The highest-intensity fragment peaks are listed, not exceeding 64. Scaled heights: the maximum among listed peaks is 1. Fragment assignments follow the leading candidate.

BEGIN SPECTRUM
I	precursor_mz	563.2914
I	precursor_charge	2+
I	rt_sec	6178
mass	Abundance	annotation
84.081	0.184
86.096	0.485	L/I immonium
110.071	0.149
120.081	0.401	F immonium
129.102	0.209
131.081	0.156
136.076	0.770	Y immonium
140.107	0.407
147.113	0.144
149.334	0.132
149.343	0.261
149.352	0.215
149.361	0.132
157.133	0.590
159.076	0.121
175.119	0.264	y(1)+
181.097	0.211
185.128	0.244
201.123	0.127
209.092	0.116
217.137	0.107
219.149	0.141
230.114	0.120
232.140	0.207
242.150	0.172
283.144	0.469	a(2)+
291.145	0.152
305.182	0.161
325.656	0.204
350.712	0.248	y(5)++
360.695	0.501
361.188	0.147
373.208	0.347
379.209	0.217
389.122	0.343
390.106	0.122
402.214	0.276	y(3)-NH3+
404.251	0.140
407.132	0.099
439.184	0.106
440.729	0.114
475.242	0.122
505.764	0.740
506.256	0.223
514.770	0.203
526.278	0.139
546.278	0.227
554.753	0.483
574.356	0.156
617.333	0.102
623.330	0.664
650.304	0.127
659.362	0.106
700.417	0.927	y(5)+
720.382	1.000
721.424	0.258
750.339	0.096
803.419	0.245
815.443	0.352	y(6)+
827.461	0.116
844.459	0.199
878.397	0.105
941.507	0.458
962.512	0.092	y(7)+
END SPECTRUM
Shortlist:
- YFDPK[Propionyl]MLR 90%
Modifications: propionylation on K5 | Chemical formula: C53H80N12O13S | Mass error: -0.5 ppm | Explained intensity: 25% | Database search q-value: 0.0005 | Protein match: Sec1 family domain-containing protein 1 (SCFD1, Q8WVM8) | Position in protein: 568-575 | Species: Homo sapiens | Neutral mass: 1124.568 Da | Order not fixed by the main ion series: P4-L7

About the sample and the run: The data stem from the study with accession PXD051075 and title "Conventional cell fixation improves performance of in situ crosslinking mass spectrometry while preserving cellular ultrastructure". The study's record names Escherichia coli and Homo sapiens. Conditions of this sample: strain: A549; material: cells; treatment: 4% formaldehyde fixation; dose: 1 mM labeling reagent; time: 30 min labeling; medium: Ham's F-12K with 10% FBS. Peptides were generated by digestion with trypsin. Fragmentation by HCD; spectra measured on Orbitrap Eclipse.